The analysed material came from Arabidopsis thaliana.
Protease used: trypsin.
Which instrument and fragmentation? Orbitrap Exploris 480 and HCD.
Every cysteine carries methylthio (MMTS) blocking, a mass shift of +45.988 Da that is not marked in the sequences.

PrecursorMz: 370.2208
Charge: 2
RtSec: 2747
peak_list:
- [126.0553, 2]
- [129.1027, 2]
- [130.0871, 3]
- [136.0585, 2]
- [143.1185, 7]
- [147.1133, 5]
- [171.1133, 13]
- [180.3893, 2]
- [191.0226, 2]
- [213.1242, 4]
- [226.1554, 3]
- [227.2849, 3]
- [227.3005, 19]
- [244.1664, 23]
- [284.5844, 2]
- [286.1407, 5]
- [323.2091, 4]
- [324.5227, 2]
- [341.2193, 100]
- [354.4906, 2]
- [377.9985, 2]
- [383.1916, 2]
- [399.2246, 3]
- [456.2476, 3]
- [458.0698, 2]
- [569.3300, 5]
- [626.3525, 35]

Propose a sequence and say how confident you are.
#1 LGIDPPK 99%

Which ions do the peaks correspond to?
- y1-H2O, 129.1027
- y1-NH3, 130.0871
- a2, 143.1185
- y1, 147.1133
- b2, 171.1133
- y2-H2O, 226.1554
- y2, 244.1664
- int GID, 286.1407
- y3-H2O, 323.2091
- y3, 341.2193
- int GIDP, 383.1916
- b4, 399.2246
- y4, 456.2476
- y5, 569.3300
- y6, 626.3525

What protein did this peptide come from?
26S proteasome regulatory subunit 7 homolog A (RPT1A, Q9SSB5), residues 197 to 203; number of other genes with the same peptide: 6.